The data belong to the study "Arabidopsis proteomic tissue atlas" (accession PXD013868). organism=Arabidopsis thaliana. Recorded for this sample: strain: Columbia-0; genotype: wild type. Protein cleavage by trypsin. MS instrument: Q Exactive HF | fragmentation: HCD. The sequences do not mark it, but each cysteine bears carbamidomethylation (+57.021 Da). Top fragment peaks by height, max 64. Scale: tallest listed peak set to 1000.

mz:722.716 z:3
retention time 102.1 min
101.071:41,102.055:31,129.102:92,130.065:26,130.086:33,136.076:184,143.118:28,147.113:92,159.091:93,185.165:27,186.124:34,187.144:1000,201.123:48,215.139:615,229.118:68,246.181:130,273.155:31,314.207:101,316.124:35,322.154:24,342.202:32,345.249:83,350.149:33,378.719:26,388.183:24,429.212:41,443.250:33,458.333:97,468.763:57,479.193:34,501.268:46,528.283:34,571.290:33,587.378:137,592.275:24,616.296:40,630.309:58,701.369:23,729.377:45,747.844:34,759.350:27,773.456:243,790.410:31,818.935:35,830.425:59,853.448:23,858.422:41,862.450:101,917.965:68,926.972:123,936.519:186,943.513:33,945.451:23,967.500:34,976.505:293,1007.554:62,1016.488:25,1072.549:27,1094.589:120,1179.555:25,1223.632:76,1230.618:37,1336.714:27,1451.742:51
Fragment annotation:
- y1 +K, 147.113
- y2 +V, 246.181
- y3 +V, 345.249
- y4 +L, 458.333
- y5 +E, 587.378
- y6 +W, 773.456
- y7 +Y, 936.519
- y7²⁺, 468.763
- y8 +A, 1007.554
- y9 +S, 1094.589
- y10 +E, 1223.632
- y11 +I, 1336.714
- y12 +D, 1451.742
- y14²⁺ +GK, 818.935
- y15²⁺ +S, 862.450
- y16²⁺ +E, 926.972
- y17²⁺ +V, 976.505
- b2 +TL, 215.139
- b3 +V, 314.207
- b4 +E, 443.250
- b8, 830.425
- b9 +I, 943.513
- b10 +E, 1072.549
- b12 +SA, 1230.618
- y1-H2O, 129.102
- y1-NH3, 130.086
- y6-NH3²⁺, 378.719
- y15-H2O²⁺, 853.448
- y16-H2O²⁺, 917.965
- y17-H2O²⁺, 967.500
- b11-H2O²⁺, 571.290
- a2, 187.144
- internal GK, 186.124
- internal VE-CO, 201.123
- internal VE, 229.118
- internal SGK, 273.155
- internal YW-CO, 322.154
- internal LVE, 342.202
- internal YW, 350.149
- internal SGKD, 388.183
- internal WEL, 429.212
- internal YWE, 479.193
- internal WELV, 528.283
- internal YWEL, 592.275
- immonium E, 102.055
- immonium Y, 136.076
- immonium W, 159.091
Top hit: TLVESGKDIESAYWELVVK
Chance of being right: 99%
Runners-up: none in contention
Modified residues: none; Formula: C99H156N22O32; Cleavages seen: 16 of 18; Neutral mass: 2165.126 Da